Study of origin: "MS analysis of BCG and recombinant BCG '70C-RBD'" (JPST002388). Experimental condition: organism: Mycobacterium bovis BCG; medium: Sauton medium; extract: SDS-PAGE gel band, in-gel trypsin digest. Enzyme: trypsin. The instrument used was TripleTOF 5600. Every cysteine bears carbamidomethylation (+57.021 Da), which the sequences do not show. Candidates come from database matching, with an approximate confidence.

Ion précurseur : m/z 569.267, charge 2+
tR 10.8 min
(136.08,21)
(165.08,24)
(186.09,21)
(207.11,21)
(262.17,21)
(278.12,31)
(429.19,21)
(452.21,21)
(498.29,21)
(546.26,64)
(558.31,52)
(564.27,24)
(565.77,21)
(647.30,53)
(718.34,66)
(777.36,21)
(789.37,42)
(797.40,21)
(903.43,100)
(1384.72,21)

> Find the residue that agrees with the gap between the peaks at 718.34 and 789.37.
The difference is 71.03, which corresponds to alanine (A), residue mass 71.04.

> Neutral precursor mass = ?
The calculation (m/z − 1.00728) × 2 returns 1136.519 Da.

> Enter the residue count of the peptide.
10 amino acid residues.

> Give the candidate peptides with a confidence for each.
AYNAATENQR
Confidence in the match: 99%
Also possible: -

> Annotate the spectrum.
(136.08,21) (imm(Y))
(165.08,24) (none)
(186.09,21) (none)
(207.11,21) (a2)
(262.17,21) (none)
(278.12,31) (none)
(429.19,21) (none)
(452.21,21) (y8^2)
(498.29,21) (none)
(546.26,64) (y4)
(558.31,52) (none)
(564.27,24) (none)
(565.77,21) (none)
(647.30,53) (y5)
(718.34,66) (y6)
(777.36,21) (none)
(789.37,42) (y7)
(797.40,21) (none)
(903.43,100) (y8)
(1384.72,21) (none)

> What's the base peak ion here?
Peak at m/z 903.43, assigned y8: the last 8 residues (NAATENQR), charge 1+.